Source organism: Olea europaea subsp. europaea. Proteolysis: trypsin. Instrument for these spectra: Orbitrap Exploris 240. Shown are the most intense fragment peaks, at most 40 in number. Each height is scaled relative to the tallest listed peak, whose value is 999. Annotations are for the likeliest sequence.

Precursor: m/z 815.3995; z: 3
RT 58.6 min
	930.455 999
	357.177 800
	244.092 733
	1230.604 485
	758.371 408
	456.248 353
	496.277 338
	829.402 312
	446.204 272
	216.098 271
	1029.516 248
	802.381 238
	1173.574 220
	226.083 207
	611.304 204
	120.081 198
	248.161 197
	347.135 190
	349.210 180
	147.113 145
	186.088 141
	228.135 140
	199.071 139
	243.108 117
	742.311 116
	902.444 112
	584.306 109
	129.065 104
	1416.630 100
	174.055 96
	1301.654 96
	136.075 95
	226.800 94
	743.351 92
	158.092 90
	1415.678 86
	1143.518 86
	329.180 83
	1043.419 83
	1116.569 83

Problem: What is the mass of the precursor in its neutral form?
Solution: First m/z − 1.00728, then × 3: 2443.177 Da.

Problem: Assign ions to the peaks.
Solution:
y1 147.113
y2 248.161
y3 349.210
y4 496.277
y5 611.304
y6 758.371
y7 829.402
y8 930.455
y10 1116.569
y11 1173.574
y12 1230.604
y13 1301.654
b2 244.092
b3 357.177
b4 456.248
b5 584.306
b6 802.381
b8 1029.516
b13 1415.678
b2-H2O 226.083
a2 216.098
a3 329.180
AG internal 129.065
NA-CO internal 158.092
NA internal 186.088
VQ internal 228.135
QN internal 243.108
QW(diox) internal 347.135
VQW(diox) internal 446.204
immonium F 120.081

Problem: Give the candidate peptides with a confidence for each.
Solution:
1. NELVQW(diox)VQNAGGSVTAFDFTTK (0.90)

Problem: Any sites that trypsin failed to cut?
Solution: Missed cleavages: none.

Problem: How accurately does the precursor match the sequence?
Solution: Theory gives m/z 815.3958; the error is then +4.5 ppm.